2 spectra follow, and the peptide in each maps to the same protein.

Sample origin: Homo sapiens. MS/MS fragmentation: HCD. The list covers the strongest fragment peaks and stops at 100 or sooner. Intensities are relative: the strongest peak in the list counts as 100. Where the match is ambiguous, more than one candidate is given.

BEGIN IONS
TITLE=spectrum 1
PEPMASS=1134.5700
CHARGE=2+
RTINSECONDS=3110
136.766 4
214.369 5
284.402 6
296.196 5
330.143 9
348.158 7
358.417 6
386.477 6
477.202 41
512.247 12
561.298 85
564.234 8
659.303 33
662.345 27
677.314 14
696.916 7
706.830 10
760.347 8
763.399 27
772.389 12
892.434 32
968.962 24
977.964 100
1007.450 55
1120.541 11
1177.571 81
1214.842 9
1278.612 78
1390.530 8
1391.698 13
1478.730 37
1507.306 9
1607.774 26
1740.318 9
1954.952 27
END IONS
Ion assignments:
- y5, 561.298
- y6, 662.345
- y7, 763.399
- y8, 892.434
- y10, 1120.541
- y11, 1177.571
- y12, 1278.612
- y13, 1391.698
- y14, 1478.730
- y15, 1607.774
- y18++, 977.964
- y18-H2O++, 968.962
- b3-H2O, 296.196
- b7-H2O, 772.389
- int PSY-H2O, 330.143
- int PSY, 348.158
- int PSYESL, 677.314
Possible sequences:
1. ISLPSYESLTGLDETTPTSTR 0.99

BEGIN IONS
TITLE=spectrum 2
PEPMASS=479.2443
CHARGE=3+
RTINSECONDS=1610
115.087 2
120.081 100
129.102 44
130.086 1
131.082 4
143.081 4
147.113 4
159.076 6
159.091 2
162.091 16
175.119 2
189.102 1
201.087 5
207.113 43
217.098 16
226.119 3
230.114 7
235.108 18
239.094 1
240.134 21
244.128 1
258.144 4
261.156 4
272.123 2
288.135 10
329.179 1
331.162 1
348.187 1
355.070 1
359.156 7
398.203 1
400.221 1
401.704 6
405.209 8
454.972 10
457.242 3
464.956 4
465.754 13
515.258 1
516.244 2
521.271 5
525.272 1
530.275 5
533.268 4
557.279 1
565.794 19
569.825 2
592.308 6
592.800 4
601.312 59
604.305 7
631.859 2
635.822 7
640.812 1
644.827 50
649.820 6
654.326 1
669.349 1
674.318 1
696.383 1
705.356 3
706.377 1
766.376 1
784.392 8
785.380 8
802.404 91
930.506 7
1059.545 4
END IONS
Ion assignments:
- y1, 147.113
- y2, 261.156
- y2++, 131.082
- y3, 348.187
- y4, 405.209
- y5, 533.268
- y6, 604.305
- y7, 705.356
- y8, 802.404
- y8++, 401.704
- y9, 930.506
- y9++, 465.754
- y10, 1059.545
- y10++, 530.275
- y11++, 565.794
- y12++, 601.312
- y13++, 644.827
- b2, 235.108
- y1-H2O, 129.102
- y1-NH3, 130.086
- y2-NH3, 244.128
- y3-NH3, 331.162
- y5-H2O, 515.258
- y5-NH3, 516.244
- y8-H2O, 784.392
- y8-NH3, 785.380
- y9-NH3++, 457.242
- y10-H2O++, 521.271
- y11-NH3++, 557.279
- y12-H2O++, 592.308
- y12-NH3++, 592.800
- y13-H2O++, 635.822
- b2-H2O, 217.098
- b3-H2O, 288.135
- a2, 207.113
- int AA-CO, 115.087
- int AA, 143.081
- int SA, 159.076
- int AE, 201.087
- int SAA, 230.114
- int EK-H2O, 240.134
- int EK, 258.144
- int AAE, 272.123
- int AEK, 329.179
- int SAAE, 359.156
- int PTAQ, 398.203
- int AAEK, 400.221
- imm F, 120.081
Possible sequences:
1. FSAAEKPTAQGSNK 0.99

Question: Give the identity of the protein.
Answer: Transmembrane protein 51 (TMEM51, Q9NW97).

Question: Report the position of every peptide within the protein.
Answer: FSAAEKPTAQGSNK (37-50), ISLPSYESLTGLDETTPTSTR (156-176).

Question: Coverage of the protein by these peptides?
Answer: Of the 253 residues in the protein, the peptides cover 35, or 14%.